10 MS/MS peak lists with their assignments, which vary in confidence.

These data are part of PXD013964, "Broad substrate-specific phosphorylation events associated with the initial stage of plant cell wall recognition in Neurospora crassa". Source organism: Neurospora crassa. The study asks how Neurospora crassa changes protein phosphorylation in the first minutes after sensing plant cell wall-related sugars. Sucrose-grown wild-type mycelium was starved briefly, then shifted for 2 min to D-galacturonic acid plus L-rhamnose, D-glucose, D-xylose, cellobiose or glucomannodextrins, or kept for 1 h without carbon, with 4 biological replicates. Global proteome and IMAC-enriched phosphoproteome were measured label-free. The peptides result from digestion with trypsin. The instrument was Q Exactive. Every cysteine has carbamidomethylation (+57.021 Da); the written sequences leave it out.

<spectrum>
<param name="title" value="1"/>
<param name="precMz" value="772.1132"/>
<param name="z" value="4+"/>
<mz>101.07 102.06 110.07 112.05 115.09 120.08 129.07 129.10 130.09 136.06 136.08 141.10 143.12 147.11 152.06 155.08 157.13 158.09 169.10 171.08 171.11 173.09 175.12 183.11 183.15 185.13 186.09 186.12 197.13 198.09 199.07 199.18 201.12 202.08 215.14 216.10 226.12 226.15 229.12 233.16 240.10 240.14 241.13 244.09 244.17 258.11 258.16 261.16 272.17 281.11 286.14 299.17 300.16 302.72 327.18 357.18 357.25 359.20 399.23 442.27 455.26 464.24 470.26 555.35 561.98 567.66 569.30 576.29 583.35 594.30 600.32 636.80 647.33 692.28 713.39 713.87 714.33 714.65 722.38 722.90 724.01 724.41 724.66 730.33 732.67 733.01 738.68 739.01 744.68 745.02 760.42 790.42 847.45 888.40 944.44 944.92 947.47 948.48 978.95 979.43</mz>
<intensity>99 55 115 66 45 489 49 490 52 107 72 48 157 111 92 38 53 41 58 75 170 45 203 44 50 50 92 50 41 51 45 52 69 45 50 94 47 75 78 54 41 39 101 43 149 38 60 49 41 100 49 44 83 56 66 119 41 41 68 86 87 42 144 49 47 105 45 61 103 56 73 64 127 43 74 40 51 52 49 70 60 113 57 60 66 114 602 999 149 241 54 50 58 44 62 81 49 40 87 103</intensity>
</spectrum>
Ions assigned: y1-H2O = 129.10, b2 = 171.11, a2 = 143.12, y2 = 244.17, b5 = 470.26, H immonium = 110.07, y1 = 147.11, b6 = 583.35, Q immonium = 101.07, a5 = 442.27, y2-H2O = 226.15, b4 = 399.23, y14-H3PO4++ = 730.33, y6-H3PO4 = 594.30, y1-NH3 = 130.09, y8-H3PO4 = 790.42, a6 = 555.35, y8 = 888.40, y6 = 692.28
Interpretation: LGLDAILGQSSTAVSNTDGKTS(+79.97)PVGSHS(+79.97)PK at M+1
Assignment confidence: unlikely, 35%
Also possible: LGLDAILGQSSTAVSNTDGKTS(+79.97)PVGS(+79.97)HSPK at M+1 - unlikely, 15%; LGLDAILGQSSTAVSNTDGKT(+79.97)SPVGSHS(+79.97)PK at M+1 - unlikely, 15%; LGLDAILGQSSTAVSNT(+79.97)DGKTSPVGSHS(+79.97)PK at M+1 - unlikely, 10%
Same sequence; the site is what is uncertain.

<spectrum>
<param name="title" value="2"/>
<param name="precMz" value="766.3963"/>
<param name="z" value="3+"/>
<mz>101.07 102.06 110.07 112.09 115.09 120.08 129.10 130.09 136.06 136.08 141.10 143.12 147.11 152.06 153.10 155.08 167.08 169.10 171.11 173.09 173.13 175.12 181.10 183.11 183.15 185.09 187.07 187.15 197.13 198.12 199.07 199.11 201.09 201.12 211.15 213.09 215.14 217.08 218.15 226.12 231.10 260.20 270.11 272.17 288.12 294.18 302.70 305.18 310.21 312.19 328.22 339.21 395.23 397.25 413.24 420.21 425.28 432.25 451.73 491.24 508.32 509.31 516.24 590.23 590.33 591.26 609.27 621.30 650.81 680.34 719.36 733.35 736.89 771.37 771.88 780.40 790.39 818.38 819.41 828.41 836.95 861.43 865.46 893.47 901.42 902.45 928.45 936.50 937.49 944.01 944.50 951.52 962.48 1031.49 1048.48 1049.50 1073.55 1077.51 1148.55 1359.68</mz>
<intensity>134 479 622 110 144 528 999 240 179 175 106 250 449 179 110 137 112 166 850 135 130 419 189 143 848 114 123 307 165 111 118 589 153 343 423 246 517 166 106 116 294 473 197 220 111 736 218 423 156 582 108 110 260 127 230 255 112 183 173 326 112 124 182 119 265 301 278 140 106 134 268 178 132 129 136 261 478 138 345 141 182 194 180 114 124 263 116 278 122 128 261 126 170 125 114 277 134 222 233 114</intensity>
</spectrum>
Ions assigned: y1-H2O = 129.10, a2 = 171.11, b3-H2O = 294.18, H immonium = 110.07, b2 = 199.11, b3 = 312.19, y2 = 260.20, y1 = 147.11, y9-H3PO4 = 936.50, y15-H3PO4++ = 780.40, y18-H3PO4++ isotope = 944.50, b4-H2O = 395.23, y1-NH3 = 130.09, b4 = 413.24, b2-H2O = 181.10, y4 = 432.25, y16-H3PO4++ = 836.95, y8-H3PO4 = 865.46, internal ITL-H2O = 310.21, y13-H3PO4++ = 680.34, Q immonium = 101.07, y10-H3PO4 = 1073.55, y14-H3PO4++ = 736.89, y18-H3PO4++ = 944.01, y13-H3PO4 = 1359.68, internal PITL = 425.28, b5-H2O = 508.32, internal ITL = 328.22
Interpretation: TPITLLSLGTQHANIS(+79.97)HGDLK at M+1
Assignment confidence: confident, 98%

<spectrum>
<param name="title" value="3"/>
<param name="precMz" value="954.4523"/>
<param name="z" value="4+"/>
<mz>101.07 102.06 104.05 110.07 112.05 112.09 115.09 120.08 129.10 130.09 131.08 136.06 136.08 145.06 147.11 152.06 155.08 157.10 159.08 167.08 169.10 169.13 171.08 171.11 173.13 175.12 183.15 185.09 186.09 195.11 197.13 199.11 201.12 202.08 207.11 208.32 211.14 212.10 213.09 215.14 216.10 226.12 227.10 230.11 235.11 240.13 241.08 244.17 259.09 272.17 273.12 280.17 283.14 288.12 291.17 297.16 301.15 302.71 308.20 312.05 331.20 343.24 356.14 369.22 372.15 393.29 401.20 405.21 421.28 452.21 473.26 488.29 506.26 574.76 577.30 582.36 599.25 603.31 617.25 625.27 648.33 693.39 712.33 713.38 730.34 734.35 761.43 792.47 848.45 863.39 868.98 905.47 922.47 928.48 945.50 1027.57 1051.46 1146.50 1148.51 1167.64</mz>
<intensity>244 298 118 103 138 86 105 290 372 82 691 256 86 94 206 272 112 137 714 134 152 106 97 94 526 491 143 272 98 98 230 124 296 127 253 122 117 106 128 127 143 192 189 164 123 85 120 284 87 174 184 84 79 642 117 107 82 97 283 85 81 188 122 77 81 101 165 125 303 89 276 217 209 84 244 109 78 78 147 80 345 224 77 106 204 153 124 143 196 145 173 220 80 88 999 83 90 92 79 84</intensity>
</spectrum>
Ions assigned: y10 = 945.50, y1-H2O = 129.10, y7 = 648.33, internal PPLI = 421.28, internal PPL = 308.20, y10++ = 473.26, y6 = 577.30, Q immonium = 101.07, y5 = 506.26, y1 = 147.11, b8-H3PO4 = 730.34, y9 = 848.45, internal SQG = 273.12, y18++ = 868.98, b7-H3PO4 = 617.25, b2 = 202.08, y4 = 405.21, M immonium = 104.05, y3 = 291.17, y10-NH3 = 928.48, y1-NH3 = 130.09, internal TQA = 301.15, b4-H2O = 372.15, internal TQA-H2O = 283.14, internal PSIA = 369.22
Interpretation: SNSTSS(+79.97)AITQASTSQGGVMSNPPLISGQVPSIAATNSGK at M+2
Assignment confidence: unlikely, 25%
Also possible: SNSTS(+79.97)SAITQASTSQGGVMSNPPLISGQVPSIAATNSGK at M+2 - unlikely, 15%; SNST(+79.97)SSAITQASTSQGGVMSNPPLISGQVPSIAATNSGK at M+2 - unlikely, 10%; SNS(+79.97)TSSAITQASTSQGGVMSNPPLISGQVPSIAATNSGK at M+2 - unlikely, 10%
Same sequence; the site is what is uncertain.

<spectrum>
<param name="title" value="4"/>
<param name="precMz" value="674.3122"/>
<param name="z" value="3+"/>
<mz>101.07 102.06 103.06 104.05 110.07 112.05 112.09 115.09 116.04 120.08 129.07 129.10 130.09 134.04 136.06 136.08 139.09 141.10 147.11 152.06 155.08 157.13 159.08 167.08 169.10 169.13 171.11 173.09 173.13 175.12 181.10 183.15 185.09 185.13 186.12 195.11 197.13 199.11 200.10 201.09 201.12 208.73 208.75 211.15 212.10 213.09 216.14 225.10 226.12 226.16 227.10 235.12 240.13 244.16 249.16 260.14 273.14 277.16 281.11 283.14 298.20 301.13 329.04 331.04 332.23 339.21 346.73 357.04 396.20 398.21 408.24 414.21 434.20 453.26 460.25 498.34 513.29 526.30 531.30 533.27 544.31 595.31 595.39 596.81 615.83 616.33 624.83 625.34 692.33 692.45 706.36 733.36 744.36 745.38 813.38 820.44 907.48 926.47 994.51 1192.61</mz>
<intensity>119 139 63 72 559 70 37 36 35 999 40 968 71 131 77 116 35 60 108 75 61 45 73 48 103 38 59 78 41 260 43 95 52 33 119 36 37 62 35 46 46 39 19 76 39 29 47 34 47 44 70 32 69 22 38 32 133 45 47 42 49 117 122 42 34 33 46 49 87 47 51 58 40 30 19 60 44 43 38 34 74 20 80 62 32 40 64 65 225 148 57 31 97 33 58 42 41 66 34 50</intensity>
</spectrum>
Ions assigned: F immonium = 120.08, y1 = 175.12, b2 = 186.12, b2-NH3 = 169.10, y10++ = 596.81, y10 = 1192.61, b3-H2O = 283.14, y6 = 820.44, y7 = 907.48, R-NH3 immonium = 112.09, y8 = 994.51, y4 = 595.31
Interpretation: GKDSATST(+79.97)PTSSKPSWFR at M+1
Assignment confidence: unlikely, 30%
Also possible: GKDS(+79.97)ATSTPTSSKPSWFR at M+1 - unlikely, 15%; GKDSATS(+79.97)TPTSSKPSWFR at M+1 - unlikely, 5%; GKDSAT(+79.97)STPTSSKPSWFR at M+1 - unlikely, 5%
Same sequence; the site is what is uncertain.

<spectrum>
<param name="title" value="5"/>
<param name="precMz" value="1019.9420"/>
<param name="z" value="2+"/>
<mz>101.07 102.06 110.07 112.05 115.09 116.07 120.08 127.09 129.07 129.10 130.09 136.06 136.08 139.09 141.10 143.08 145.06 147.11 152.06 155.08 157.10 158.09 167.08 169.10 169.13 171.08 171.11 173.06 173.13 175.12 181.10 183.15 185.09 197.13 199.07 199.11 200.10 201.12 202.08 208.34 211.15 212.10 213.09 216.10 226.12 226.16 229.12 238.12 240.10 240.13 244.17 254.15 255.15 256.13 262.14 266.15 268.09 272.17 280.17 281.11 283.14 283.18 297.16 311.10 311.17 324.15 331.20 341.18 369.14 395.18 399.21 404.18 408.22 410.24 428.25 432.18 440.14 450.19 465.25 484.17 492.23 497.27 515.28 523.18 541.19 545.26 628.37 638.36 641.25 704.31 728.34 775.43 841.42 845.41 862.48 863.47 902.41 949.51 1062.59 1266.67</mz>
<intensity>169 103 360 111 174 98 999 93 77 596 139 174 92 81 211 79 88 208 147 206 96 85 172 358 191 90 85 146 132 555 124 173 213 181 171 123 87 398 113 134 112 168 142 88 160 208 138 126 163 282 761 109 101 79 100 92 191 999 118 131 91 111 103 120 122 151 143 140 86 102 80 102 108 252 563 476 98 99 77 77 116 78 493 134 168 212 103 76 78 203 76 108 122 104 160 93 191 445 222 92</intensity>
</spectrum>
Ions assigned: F immonium = 120.08, y2 = 244.17, y1-H2O = 129.10, y4 = 428.25, y5 = 515.28, y9 = 949.51, y4-H2O = 410.24, y10 = 1062.59, y2-H2O = 226.16, y1 = 147.11, y8 = 862.48, b2 = 173.06, y3 = 331.20, y1-NH3 = 130.09, y7 = 775.43, y6 = 628.37, E immonium = 102.06, y12 = 1266.67, a2 = 145.06, y5-H2O = 497.27
Interpretation: DGSSET(+79.97)DGFLSSFLSPSPK at M+1
Assignment confidence: possible, 50%
Also possible: DGSS(+79.97)ETDGFLSSFLSPSPK at M+1 - unlikely, 30%; DGS(+79.97)SETDGFLSSFLSPSPK at M+1 - unlikely, 15%
Same sequence; the site is what is uncertain.

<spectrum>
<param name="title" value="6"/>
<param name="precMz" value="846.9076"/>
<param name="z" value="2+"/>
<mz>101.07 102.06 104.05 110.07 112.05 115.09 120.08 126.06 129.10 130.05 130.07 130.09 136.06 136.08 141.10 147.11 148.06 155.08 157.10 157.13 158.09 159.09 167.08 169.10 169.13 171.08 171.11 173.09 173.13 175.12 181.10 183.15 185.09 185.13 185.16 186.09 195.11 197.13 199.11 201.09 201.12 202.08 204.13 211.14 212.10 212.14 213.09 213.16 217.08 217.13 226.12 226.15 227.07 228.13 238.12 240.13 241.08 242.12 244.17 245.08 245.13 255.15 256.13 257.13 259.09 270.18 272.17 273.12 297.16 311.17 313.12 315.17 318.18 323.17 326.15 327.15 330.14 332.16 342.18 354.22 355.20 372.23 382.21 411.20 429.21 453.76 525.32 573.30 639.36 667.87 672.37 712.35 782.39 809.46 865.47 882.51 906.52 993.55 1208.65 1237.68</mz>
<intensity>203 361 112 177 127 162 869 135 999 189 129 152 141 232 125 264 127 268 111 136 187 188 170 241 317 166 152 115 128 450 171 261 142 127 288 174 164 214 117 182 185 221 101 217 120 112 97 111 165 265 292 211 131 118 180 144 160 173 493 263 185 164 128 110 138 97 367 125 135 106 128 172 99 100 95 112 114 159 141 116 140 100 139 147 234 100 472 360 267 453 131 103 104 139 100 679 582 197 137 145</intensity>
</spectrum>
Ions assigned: y1-H2O = 129.10, y8 = 882.51, y2 = 244.17, y5 = 573.30, y1 = 147.11, y2-H2O = 226.15, Q immonium = 101.07, W immonium = 159.09, b2 = 201.12, b3 = 315.17, y1-NH3 = 130.09, y3-NH3 = 355.20, y11-H3PO4 = 1208.65, b3-H2O = 297.16, y6 = 672.37, a2 = 173.13, b7-H3PO4 = 712.35, y8-NH3 = 865.47, y3 = 372.23
Interpretation: LSNAGT(+79.97)WPLVSNQPK at M+1
Assignment confidence: confident, 99%

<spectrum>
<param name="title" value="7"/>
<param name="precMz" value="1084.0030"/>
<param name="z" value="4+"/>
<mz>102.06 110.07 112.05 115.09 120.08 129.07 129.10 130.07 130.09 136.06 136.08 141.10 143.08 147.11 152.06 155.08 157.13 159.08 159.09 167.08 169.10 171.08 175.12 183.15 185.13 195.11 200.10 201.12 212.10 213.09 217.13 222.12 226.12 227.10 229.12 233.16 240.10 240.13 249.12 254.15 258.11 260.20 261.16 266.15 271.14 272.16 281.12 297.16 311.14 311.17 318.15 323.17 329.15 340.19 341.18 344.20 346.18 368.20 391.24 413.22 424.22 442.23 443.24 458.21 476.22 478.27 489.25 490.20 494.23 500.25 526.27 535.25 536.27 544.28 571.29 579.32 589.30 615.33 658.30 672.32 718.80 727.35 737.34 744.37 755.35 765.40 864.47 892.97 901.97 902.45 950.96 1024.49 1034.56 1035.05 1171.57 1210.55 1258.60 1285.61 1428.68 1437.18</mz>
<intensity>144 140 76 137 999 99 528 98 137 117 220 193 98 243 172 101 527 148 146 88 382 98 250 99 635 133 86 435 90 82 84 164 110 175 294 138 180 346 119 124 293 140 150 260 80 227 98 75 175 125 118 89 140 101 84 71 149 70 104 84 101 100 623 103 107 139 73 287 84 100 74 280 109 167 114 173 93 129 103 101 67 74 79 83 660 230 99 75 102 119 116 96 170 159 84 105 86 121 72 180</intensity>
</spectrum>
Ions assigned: F immonium = 120.08, b2 = 185.13, y1-H2O = 129.10, a2 = 157.13, internal PPAPGD = 535.25, internal PPA = 266.15, y1 = 147.11, y6 = 765.40, b3 = 272.16, Y immonium = 136.08, y23++ = 1437.18, y5 = 579.32, W immonium = 159.09, E immonium = 102.06, H immonium = 110.07, y2 = 260.20, y4 = 478.27, y1-NH3 = 130.09, b3-H2O = 254.15, y10 = 1285.61, internal APG = 226.12, y3 = 391.24, internal PEL = 340.19, y7-NH3++ = 424.22, b5-H2O = 442.23, y7 = 864.47, y8 = 1024.49, b6-H2O = 589.30, internal PAPG = 323.17, y20++ = 1258.60, b4-H2O = 341.18, y9 = 1171.57, internal FPPA = 413.22, y23-NH3++ = 1428.68
Interpretation: IASSTFPPAPGDHT(+79.97)PPYPELYQELDDKNFCVWTSMLK at M+1
Assignment confidence: likely, 65%
Also possible: IASST(+79.97)FPPAPGDHTPPYPELYQELDDKNFCVWTSMLK at M+1 - unlikely, 10%; IASS(+79.97)TFPPAPGDHTPPYPELYQELDDKNFCVWTSMLK at M+1 - unlikely, 5%
Same sequence; the site is what is uncertain.

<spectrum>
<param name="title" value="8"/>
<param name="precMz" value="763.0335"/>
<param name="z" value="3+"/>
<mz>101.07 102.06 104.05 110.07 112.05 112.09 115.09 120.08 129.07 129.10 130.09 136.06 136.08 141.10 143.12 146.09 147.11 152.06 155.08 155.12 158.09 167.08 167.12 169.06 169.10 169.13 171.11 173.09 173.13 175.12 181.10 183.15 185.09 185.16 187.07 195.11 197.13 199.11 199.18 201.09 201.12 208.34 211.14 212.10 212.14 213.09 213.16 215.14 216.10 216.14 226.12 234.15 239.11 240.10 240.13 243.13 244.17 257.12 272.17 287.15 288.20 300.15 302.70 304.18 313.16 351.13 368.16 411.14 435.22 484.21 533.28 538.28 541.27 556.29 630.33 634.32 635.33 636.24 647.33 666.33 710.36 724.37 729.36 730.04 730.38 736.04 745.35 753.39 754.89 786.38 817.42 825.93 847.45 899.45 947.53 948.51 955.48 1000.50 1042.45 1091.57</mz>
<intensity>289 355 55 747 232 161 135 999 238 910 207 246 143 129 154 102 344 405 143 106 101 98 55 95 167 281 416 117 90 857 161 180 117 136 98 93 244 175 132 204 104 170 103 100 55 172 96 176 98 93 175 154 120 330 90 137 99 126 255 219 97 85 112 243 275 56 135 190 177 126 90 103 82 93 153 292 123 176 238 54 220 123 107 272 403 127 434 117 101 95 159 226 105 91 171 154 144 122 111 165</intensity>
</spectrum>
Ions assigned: y1-H2O = 129.10, H immonium = 110.07, precursor-H3PO4+++ isotope = 730.38, E immonium = 102.06, y1 = 147.11, Q immonium = 101.07, b3-H3PO4 = 313.16, precursor-H3PO4+++ = 730.04, y15++ = 825.93, y1-NH3 = 130.09, b3 = 411.14, b8-H3PO4++ = 435.22, b5 = 636.24, y10 = 1091.57, R-NH3 immonium = 112.09, y2 = 234.15, b8++ = 484.21, b6-H3PO4 = 635.33, b5-H3PO4 = 538.28, y2-H2O = 216.14
Interpretation: SRS(+79.97)PQPPHVEPDRTSTLSSK at M+1
Assignment confidence: possible, 45%
Also possible: S(+79.97)RSPQPPHVEPDRTSTLSSK at M+1 - possible, 45%
Same sequence; the site is what is uncertain.

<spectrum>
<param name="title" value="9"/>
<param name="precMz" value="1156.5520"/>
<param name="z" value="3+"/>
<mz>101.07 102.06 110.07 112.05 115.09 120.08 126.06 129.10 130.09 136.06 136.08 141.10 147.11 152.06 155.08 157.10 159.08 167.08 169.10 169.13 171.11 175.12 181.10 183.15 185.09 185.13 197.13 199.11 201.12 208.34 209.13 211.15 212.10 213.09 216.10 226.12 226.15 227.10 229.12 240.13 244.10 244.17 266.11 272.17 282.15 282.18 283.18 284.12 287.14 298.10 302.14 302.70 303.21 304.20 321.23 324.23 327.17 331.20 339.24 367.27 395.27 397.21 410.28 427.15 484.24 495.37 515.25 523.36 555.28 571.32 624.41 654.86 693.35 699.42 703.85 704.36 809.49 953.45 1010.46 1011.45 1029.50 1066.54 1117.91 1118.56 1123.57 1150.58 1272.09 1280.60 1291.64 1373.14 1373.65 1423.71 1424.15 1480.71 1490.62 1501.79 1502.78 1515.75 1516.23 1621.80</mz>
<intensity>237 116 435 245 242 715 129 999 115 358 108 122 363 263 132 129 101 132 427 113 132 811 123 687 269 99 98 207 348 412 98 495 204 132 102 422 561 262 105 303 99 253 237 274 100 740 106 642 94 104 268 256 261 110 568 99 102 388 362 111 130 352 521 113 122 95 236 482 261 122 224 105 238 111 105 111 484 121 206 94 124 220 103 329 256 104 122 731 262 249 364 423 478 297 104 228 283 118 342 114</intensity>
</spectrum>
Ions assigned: y1 = 175.12, internal PIA = 282.18, y25-H3PO4++ = 1280.60, b3-H2O = 321.23, b2 = 226.15, b4 = 410.28, b8 = 809.49, b5 = 523.36, b3 = 339.24, precursor-H3PO4+++ = 1123.57, y27-H3PO4++ = 1373.14, Q immonium = 101.07, b6 = 624.41, y19-H3PO4++ = 1010.46, internal PIAI = 395.27, y30-H3PO4++ = 1515.75, E immonium = 102.06, b2-NH3 = 209.13, b4-NH3++ = 197.13, a5 = 495.37, internal TGQ = 287.14
Interpretation: KPIAITGQPVSGSLPRPPTSSGMSS(+79.97)MEQTMTGR at M+1
Assignment confidence: unlikely, 35%
Also possible: KPIAITGQPVSGSLPRPPTSSGMS(+79.97)SMEQTMTGR at M+1 - unlikely, 25%; KPIAITGQPVSGSLPRPPTSSGMSSMEQT(+79.97)MTGR at M+1 - unlikely, 5%; KPIAITGQPVSGSLPRPPTSS(+79.97)GMSSMEQTMTGR at M+1 - unlikely, 5%
Same sequence; the site is what is uncertain.

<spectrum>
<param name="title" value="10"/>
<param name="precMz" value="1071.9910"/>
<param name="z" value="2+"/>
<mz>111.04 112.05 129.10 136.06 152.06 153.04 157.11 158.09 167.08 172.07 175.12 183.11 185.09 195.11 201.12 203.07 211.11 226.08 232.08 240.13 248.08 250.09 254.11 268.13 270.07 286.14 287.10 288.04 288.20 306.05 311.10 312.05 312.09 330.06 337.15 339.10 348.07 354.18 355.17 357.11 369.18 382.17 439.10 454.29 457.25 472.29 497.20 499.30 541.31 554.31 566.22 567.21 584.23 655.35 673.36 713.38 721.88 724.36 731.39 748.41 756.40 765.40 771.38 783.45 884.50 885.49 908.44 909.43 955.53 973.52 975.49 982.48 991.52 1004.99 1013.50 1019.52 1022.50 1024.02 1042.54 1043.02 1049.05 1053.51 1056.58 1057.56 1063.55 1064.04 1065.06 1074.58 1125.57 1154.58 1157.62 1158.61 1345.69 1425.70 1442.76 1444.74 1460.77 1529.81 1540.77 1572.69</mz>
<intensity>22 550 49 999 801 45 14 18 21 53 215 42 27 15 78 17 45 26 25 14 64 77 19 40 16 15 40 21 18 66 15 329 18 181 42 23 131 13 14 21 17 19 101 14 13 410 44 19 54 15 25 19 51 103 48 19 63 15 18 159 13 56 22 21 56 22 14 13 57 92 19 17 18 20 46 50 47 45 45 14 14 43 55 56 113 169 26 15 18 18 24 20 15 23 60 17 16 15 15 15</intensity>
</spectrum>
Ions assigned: y4 = 472.29, y1 = 175.12, y6-H3PO4 = 655.35, a2 = 201.12, y14-H3PO4++ = 721.88, y14-H3PO4 = 1442.76, y9-H3PO4 = 955.53, y8-H3PO4 = 884.50, y15-H3PO4++ = 765.40, y10-H3PO4 = 1056.58, y5-H3PO4 = 541.31, b6-H2O = 584.23, y13-H3PO4++ = 673.36, precursor-H3PO4++ = 1022.50, b2-H2O = 211.11, b5-H2O = 497.20, y9 = 1053.51, b3-H2O = 268.13, internal GND = 287.10, y11-H3PO4 = 1157.62, y7-H3PO4 = 783.45, b4-H2O = 382.17, y2 = 288.20, y1-NH3 = 158.09, y8 = 982.48, b3 = 286.14, y15-H3PO4 = 1529.81, y1-H2O = 157.11, y18-H3PO4++ = 908.44
Interpretation: EVGNDSPSTTTATKNS(+79.97)PSLR at M+1
Assignment confidence: confident, 99%